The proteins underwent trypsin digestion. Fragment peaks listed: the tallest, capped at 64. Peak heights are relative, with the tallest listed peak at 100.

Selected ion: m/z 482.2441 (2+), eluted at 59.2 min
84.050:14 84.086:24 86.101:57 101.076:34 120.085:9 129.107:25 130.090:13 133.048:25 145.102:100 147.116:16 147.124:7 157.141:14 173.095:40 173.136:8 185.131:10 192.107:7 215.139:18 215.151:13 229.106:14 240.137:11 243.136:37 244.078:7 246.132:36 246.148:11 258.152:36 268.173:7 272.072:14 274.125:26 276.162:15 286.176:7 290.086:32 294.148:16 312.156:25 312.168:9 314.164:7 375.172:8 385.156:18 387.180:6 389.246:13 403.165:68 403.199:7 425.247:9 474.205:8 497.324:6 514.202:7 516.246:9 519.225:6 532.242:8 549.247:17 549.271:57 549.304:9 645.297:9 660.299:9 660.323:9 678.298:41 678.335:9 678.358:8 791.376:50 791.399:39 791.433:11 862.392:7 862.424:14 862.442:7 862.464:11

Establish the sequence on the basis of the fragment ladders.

With a charge of 2+, the precursor at m/z 482.2441 amounts to 962.474 Da as a neutral molecule.

In the y series, reading runs from the C-terminus and begins at water plus a proton (19.018):
y1 147.116: +128.098 = K
y2 276.162: +129.046 = E
y3 389.246: +113.084 = L/I
y4 549.271: +160.025 = C(+57.02)
y6 791.399: +242.128 = possibly E + L/I, or K + N
y7 862.442: +71.043 = A
Whole peptide (MH+) minus the last y ion: 101.04 = T

For the b series, read from the N-terminus and start from a proton (1.007):
b2 173.095: +172.088 = possibly A + T
b3 286.176: +113.081 = L/I

From b 286.176, y 549.271 and the neutral mass: 129.04 = E

The matched peptide reads TALEC(cam)LEK and has a calculated mass of 962.474 Da. The ladders do not distinguish L from I.

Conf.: 98%
Peak labels: 130.090 = y1-NH3, 147.116 = y1, 173.095 = b2, 258.152 = y2-H2O, 268.173 = b3-H2O, 276.162 = y2, 286.176 = b3, 389.246 = y3, 532.242 = y4-NH3, 549.271 = y4, 660.299 = y5-H2O, 791.399 = y6, 862.442 = y7